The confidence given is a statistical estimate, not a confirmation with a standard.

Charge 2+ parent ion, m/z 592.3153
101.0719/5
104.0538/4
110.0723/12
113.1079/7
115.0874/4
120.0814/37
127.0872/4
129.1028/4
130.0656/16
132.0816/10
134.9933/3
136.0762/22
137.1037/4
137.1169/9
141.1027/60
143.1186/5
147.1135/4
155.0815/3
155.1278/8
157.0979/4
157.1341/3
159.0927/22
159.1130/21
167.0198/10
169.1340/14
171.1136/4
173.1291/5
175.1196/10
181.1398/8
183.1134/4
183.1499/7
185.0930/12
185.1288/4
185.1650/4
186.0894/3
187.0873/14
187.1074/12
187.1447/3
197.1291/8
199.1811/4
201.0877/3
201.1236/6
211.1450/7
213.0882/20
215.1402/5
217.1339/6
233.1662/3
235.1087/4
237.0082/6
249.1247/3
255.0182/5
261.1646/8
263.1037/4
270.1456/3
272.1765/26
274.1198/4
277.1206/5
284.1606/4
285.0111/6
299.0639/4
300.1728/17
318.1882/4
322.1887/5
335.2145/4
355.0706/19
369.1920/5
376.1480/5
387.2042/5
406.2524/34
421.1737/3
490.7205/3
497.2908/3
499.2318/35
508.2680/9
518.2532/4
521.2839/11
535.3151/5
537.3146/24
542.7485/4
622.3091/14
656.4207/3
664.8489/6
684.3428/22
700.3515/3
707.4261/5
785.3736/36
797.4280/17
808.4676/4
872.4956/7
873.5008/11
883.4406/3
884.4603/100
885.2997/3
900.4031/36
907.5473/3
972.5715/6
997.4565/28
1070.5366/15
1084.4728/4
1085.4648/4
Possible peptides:
- IWSLYDAGPR(+6) (confidence 0.99)
Molecular formula: C49[13C]6H80N14O15 | Backbone bonds with an ion: 8 of 9 | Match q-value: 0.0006 | Organism: Homo sapiens | Measured neutral mass: 1182.616 Da | Order not fixed by the main ion series: G8-P9
Fragment matches:
  136.0762 Imm-Y
  159.0927 Imm-W
  181.1398 y1+
  261.1646 y2-NH3+
  272.1765 a2+
  300.1728 b2+
  318.1882 y3-NH3+
  335.2145 y3+
  369.1920 b3-H2O+
  387.2042 b3+
  406.2524 y4+
  521.2839 y5+
  684.3428 y6+
  797.4280 y7+
  884.4603 y8+
  1070.5366 y9+

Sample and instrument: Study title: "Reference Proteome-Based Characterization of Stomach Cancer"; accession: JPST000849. Sample: Homo sapiens. The sample: strain: SNU-16; material: cells; health: stomach cancer; fraction: fraction 6. Digested with trypsin. Instrument: Q Exactive, HCD.